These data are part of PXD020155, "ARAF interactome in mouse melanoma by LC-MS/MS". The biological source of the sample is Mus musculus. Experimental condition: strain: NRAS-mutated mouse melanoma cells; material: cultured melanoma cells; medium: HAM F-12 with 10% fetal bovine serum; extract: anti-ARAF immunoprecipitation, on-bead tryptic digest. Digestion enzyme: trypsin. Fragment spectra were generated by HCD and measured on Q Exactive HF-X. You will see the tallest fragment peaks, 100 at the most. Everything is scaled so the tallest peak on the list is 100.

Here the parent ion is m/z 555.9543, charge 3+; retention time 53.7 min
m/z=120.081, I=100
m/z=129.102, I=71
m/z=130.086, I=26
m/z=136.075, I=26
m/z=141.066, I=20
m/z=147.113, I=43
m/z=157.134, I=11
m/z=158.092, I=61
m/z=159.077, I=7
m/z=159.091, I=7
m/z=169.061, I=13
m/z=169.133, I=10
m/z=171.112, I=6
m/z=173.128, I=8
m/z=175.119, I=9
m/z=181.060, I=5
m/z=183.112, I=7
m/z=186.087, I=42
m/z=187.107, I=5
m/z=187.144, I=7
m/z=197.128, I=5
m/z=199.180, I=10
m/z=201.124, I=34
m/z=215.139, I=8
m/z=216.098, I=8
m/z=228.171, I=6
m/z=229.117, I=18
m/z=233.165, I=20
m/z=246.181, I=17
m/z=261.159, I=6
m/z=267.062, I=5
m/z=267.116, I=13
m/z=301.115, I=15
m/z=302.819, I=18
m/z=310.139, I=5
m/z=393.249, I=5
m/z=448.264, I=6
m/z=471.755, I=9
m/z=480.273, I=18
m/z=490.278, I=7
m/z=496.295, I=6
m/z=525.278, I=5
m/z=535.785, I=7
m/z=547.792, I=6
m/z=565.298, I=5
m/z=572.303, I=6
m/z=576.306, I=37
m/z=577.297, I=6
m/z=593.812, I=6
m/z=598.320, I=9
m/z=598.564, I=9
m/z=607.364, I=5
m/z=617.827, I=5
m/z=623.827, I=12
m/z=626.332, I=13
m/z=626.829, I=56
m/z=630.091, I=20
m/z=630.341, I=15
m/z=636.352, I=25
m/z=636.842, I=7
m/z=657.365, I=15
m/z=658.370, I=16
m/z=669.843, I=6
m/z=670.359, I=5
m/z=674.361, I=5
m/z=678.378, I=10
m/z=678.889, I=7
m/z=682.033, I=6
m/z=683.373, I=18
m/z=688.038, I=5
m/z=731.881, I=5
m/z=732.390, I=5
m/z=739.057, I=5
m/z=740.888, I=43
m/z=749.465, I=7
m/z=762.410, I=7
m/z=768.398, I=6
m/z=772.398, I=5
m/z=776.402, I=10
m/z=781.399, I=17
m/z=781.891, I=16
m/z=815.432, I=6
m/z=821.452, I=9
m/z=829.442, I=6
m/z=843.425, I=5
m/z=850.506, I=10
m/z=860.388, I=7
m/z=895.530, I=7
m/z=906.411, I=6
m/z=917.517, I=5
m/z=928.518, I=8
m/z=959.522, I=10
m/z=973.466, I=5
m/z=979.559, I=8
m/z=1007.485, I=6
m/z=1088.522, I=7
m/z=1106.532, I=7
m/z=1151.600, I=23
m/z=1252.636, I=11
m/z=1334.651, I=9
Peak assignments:
y1+	147.11
y2+	246.18
y3+	393.25
y3++	197.13
y6+	749.47
y7+	850.51
y8+	979.56
y8++	490.28
y9++	547.79
y10+	1151.60
y10++	576.31
y11+	1252.64
y11++	626.83
y12++	683.37
y13++	740.89
y14++	776.40
b2+	186.09
b3+	301.12
y1-H2O+	129.10
y1-NH3+	130.09
y2-H2O+	228.17
y11-H2O++	617.83
y12-H2O++	674.36
y13-H2O++	731.88
b2-NH3+	169.06
a2+	158.09
internal TG-H2O	141.07
internal TG	159.08
internal LT-CO	187.14
internal DL-CO	201.12
internal LT	215.14
internal DL	229.12
internal LF-CO	233.17
internal LF	261.16
immonium F	120.08
Proposed sequence: NADLTGDETSRLFVK (near certain)
Elemental formula: C71H116N20O26
Precursor error: +2.5 ppm
Explained intensity: 57%
Bonds covered: 12 of 14
Protein: YEATS domain-containing protein 2 (Yeats2, Q3TUF7)
Position in protein: 194-208
Protein's organism: Mus musculus
Neutral mass: 1664.841 Da
Residues the ladder does not order: S10-L12